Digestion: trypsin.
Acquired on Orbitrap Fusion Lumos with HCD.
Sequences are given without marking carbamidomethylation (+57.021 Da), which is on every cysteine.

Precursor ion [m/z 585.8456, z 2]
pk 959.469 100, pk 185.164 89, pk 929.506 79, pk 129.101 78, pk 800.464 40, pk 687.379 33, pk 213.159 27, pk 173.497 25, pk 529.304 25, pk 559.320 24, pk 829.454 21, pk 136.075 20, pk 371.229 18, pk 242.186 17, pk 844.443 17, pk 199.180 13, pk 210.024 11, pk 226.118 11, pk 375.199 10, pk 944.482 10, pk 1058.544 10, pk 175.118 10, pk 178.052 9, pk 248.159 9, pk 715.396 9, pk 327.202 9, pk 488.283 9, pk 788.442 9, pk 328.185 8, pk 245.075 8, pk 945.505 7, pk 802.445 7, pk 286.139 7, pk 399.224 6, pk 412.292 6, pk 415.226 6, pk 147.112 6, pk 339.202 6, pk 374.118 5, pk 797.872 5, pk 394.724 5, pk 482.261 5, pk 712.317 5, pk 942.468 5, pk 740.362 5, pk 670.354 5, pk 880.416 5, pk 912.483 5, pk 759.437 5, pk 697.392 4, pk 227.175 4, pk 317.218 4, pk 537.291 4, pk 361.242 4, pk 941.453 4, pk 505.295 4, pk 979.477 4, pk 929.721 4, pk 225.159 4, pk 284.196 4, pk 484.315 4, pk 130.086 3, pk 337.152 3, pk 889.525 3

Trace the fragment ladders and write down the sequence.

With a charge of 2+, the precursor at m/z 585.8456 amounts to 1169.677 Da as a neutral molecule.

y series from the C-terminal end, starting value H2O + H+ (19.018):
y1 175.118: +156.100 = R
y3 375.199: +200.081 = maybe A + E; order not shown
y4 488.283: +113.084 = L/I
y5 559.320: +71.037 = A
y6 687.379: +128.059 = Q
y7 800.464: +113.085 = L/I
y8 929.506: +129.042 = E
How far from the last y ion to MH+? 241.18 = maybe K + L/I; order not shown

b fragments, read from the N-terminus, starting with one proton (1.007):
b2 242.186: +241.179 = maybe K + L/I; order not shown
b3 371.229: +129.043 = E
b4 484.315: +113.086 = L/I

From these steps alone: [gap 241.179]ELQAL[gap 200.081]R. L is written for L/I.

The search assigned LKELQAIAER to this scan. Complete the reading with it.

LK accounts for the 241.179 gap (calc. 241.179).
AE accounts for the 200.081 gap (calc. 200.080).
Its calculated mass is 1169.677 Da, and the precursor gives 1169.677.

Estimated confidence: high, 99%
Peak assignments:
929.51 y_8
800.46 y_7
687.38 y_6
529.30 y_9^2
559.32 y_5
371.23 b_3
242.19 b_2
375.20 y_3
175.12 y_1
488.28 y_4
670.35 y_6-NH3
912.48 y_8-NH3
225.16 b_2-NH3
484.32 b_4
Looks chimeric with: LVDEEPQLTK [z=2] - y_1 147.11, b_2 213.16, y_2 248.16, b_3 328.19, y_3 361.24, y_6 715.40, y_7 844.44, y_8 959.47, y_9 1058.54